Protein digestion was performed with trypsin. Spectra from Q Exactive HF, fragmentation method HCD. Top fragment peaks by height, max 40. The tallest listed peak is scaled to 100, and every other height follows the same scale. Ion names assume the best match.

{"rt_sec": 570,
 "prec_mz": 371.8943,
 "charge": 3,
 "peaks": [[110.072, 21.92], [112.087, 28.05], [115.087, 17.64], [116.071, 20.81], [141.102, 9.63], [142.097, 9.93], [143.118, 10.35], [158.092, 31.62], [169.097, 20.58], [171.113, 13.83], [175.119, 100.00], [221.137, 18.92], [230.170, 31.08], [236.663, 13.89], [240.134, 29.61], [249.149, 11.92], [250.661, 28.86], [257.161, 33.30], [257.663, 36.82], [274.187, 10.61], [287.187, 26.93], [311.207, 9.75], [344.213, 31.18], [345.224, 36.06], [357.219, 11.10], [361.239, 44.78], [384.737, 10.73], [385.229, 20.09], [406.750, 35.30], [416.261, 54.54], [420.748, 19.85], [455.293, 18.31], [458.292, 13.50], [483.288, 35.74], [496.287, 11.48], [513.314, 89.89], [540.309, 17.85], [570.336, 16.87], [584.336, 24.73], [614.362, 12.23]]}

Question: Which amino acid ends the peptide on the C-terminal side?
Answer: The residue is arginine (R).

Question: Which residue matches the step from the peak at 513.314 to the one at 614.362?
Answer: gap=101.048; residue=threonine (T); residue mass=101.048

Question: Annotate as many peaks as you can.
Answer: 175.119 [y1] | 274.187 [y2] | 345.224 [y3] | 416.261 [y4] | 513.314 [y5] | 257.161 [y5²⁺] | 614.362 [y6] | 344.213 [b1] | 250.661 [b2²⁺] | 385.229 [b5²⁺] | 420.748 [b6²⁺] | 158.092 [y1-NH3] | 496.287 [y5-NH3] | 483.288 [b2-NH3] | 584.336 [b3-NH3] | 141.102 [internal PA-CO] | 143.118 [internal AV-CO] | 169.097 [internal PA] | 171.113 [internal AV] | 240.134 [internal PAA] | 112.087 [imm R-NH3] | 230.170 [intact tag]

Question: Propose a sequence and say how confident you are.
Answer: (tmt)-NRTPAAVR, 99%

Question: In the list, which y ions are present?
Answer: y1, y2, y3, y4, y5 and y6.

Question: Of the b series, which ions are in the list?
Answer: b1, b2, b5 and b6.